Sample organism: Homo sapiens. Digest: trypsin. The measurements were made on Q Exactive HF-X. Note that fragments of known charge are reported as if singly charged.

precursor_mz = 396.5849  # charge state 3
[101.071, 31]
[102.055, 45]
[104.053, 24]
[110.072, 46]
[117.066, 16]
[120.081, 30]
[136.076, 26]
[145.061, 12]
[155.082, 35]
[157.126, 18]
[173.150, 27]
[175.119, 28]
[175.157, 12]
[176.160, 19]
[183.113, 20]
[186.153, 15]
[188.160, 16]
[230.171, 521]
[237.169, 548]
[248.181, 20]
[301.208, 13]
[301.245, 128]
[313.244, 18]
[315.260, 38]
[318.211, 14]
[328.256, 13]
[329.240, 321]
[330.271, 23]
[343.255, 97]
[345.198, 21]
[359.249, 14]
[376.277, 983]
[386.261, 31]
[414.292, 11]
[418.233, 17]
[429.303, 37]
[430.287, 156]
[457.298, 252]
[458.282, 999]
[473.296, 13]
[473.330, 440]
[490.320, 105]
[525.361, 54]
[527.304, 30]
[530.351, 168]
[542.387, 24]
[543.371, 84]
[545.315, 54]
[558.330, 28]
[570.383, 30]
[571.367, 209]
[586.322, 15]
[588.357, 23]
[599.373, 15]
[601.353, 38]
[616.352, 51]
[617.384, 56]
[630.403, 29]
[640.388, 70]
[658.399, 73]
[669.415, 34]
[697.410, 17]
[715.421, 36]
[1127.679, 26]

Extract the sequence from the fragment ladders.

The 3+ precursor at m/z 396.5849 corresponds to a neutral mass of 1186.733 Da.

y ladder, read from the C-terminal end, beginning with water plus a proton (19.018):
y1 376.277: +357.259 = K(+229.16)
y2 473.330: +97.053 = P
y3 530.351: +57.021 = G
y4 617.384: +87.033 = S
MH+ exceeds the last y ion by 570.36, corresponding to a gap, not read here

Reading from the N-terminal end, the b series starts at a proton (1.007):
b1 329.240: +328.233 = V with the terminal +229.16
b2 458.282: +129.042 = E
b3 571.367: +113.085 = L/I
b4 658.399: +87.032 = S
b5 715.421: +57.022 = G
Remaining mass between the last b ion and MH+ - H2O: 454.31 = a gap that fits K(+229.16) + P (order open)

The spectrum is assigned to [+229.1629]-VELSGPK[+229.1629], calculated mass 1186.733 Da. These steps cannot tell L from I.

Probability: 98%
Assigned peaks: 458.28 [b2]; 376.28 [y1]; 237.17 [y2²⁺]; 230.17 [intact tag]; 473.33 [y2]; 329.24 [b1]; 571.37 [b3]; 530.35 [y3]; 430.29 [a2]; 301.25 [a1]; 543.37 [a3]; 658.40 [b4]; 640.39 [b4-H2O]; 617.38 [y4]; 102.06 [immonium E]; 715.42 [b5]; 155.08 [GP internal]; 630.40 [a4]; 697.41 [b5-H2O]; 117.07 [SG-CO internal]; 599.37 [y4-H2O]; 359.25 [y1-NH3]; 145.06 [SG internal]